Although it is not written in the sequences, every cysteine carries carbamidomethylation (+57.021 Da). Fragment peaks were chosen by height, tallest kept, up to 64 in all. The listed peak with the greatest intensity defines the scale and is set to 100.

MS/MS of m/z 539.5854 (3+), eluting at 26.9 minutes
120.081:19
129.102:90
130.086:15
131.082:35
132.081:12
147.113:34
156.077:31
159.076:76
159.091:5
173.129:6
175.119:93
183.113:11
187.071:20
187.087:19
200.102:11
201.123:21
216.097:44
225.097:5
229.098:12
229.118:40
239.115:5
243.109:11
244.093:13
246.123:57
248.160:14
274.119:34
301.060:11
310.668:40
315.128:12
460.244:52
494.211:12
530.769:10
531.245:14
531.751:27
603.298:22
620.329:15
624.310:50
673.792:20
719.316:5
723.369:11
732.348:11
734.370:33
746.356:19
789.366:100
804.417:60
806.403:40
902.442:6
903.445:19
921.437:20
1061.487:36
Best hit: IDAQQPQDQVNHSH, 90%
Mods: none
Molecular formula: C66H101N23O25
Precursor mass error: +0.3 ppm
Cleavages seen: 5 of 13
Precursor neutral mass: 1615.734 Da
Ion assignments: y1+ at 156.08, y2+ at 243.11, y4+ at 494.21, y9+ at 1061.49, y9++ at 531.25, b2+ at 229.12, y2-H2O+ at 225.10, a2+ at 201.12

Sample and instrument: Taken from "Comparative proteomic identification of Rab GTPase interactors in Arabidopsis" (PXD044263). The sample is from Arabidopsis thaliana. Conditions of this sample: strain: Col-0; material: roots; treatment: naphthyl acetic acid; dose: 5 µM; time: 3 days after treatment (17 days growth); medium: 0.3x Murashige and Skoog, 1% sucrose, liquid; extract: anti-GFP co-immunoprecipitation of crosslinked microsomes. Digestion: trypsin. The instrument was Q Exactive.